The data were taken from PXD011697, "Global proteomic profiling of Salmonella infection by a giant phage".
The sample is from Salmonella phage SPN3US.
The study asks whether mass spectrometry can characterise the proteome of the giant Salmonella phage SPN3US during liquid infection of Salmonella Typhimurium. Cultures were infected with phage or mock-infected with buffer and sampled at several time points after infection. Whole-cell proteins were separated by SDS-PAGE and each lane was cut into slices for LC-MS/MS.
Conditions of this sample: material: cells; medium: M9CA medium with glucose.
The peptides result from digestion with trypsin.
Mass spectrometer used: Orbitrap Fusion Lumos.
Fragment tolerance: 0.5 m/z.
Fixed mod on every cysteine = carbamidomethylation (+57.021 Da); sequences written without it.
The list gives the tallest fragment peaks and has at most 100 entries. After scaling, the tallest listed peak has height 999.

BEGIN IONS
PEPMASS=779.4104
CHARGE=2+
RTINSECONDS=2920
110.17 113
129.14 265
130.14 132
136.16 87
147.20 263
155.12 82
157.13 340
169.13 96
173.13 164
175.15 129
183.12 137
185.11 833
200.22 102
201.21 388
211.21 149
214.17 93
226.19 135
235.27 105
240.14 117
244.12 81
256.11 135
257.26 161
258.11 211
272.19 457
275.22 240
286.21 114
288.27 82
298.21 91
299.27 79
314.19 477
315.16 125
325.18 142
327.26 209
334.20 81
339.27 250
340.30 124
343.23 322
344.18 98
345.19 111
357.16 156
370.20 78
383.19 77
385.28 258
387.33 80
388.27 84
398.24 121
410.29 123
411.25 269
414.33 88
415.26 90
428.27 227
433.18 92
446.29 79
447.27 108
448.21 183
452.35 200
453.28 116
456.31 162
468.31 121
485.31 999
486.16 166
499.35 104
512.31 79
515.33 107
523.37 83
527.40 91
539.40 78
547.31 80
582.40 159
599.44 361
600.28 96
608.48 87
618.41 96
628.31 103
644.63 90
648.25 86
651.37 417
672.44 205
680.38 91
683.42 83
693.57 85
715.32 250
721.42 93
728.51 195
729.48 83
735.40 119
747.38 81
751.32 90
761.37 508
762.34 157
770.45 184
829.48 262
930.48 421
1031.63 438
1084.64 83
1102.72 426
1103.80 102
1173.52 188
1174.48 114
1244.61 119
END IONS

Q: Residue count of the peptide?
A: It contains 15 residues.

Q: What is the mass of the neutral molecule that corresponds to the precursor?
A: Neutral mass: 1556.806 Da; formula: (m/z − 1.00728) × 2.

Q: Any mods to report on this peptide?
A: Modifications to report: none.

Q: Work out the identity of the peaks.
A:
129.14,y(1)-H2O
147.20,y(1)
157.13,a(2)
185.11,b(2)
275.22,y(2)
286.21,a(3)
314.19,b(3)
370.20,y(3)-H2O
385.28,b(4)
388.27,y(3)
415.26,y(7)++
428.27,a(5)
456.31,b(5)
468.31,y(4)-NH3
485.31,y(4)
486.16,y(4) isotope
499.35,a(6)
527.40,b(6)
582.40,y(5)-NH3
599.44,y(5)
600.28,y(5) isotope
628.31,b(7)
728.51,y(6)
770.45,precursor-H2O++
829.48,y(7)
930.48,y(8)
1031.63,y(9)
1084.64,y(10)-H2O
1102.72,y(10)
1103.80,y(10) isotope
1173.52,y(11)
1174.48,y(11) isotope
1244.61,y(12)

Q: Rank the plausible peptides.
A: LAEAAATTTENPLQK
Estimated confidence: secure